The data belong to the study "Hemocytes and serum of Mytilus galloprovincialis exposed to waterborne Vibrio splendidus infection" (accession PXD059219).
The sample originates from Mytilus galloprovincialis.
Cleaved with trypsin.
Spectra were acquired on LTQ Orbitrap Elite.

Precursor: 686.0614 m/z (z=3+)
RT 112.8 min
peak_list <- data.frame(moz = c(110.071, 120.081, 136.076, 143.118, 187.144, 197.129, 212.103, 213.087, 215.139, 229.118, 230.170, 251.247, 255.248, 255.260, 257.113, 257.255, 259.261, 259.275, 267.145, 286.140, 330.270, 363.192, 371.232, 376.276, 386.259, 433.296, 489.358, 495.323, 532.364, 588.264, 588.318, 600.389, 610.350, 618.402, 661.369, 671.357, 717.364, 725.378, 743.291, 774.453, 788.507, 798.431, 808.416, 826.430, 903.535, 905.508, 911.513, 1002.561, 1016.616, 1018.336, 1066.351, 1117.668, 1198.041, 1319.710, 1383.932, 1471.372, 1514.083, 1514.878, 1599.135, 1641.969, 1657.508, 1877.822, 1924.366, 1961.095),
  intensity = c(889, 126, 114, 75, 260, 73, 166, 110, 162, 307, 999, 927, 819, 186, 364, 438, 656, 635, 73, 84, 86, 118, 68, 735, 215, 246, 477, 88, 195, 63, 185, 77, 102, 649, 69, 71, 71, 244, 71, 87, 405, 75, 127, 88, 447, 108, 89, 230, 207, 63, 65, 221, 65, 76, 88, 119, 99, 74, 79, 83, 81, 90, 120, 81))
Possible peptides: {"HK[TMT6plex]DDTITLDGIEIK[TMT6plex]": "confident"}
Modified residues: a TMT 6/10/11-plex tag on K2 and a TMT 6/10/11-plex tag on K14; Monoisotopic mass: 2055.1618 Da; Share of listed intensity explained: 43%; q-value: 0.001; Protein's organism: Mytilus galloprovincialis; Precursor neutral mass: 2055.162 Da; Residues the ladder does not order: H1-K2, G10-I11
Fragment matches: imm(H) = 110.071, intact tag = 230.170, internal-LDG = 286.140, b4 2+ = 363.192, y1 = 376.276, y2 = 489.358, b2 = 495.323, internal-K[TMT6plex]DD = 588.318, y3-H2O = 600.389, b3 = 610.350, y3 = 618.402, b4 = 725.378, y5 = 788.507, a5 = 798.431, b5-H2O = 808.416, b5 = 826.430, y6 = 903.535, y7 = 1016.616, y8 = 1117.668